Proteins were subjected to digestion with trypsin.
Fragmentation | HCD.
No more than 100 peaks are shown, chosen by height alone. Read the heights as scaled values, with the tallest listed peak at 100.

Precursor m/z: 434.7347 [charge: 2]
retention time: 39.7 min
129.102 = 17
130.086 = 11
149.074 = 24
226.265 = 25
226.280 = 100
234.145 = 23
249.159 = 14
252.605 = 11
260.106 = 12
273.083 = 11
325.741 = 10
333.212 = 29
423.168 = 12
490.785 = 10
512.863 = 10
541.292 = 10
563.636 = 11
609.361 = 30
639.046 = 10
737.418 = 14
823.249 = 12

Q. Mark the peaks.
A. y5 = 609.361; y3 = 333.212; y2 = 234.145; y1-H2O = 129.102; y6 = 737.418; b2 = 260.106; b3 = 423.168; y1-NH3 = 130.086

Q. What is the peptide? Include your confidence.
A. MQYIVSK
Assignment confidence: 0.99

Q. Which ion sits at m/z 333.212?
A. m/z 333.212 is due to y3, that is, the last 3 residues (VSK), charge 1+.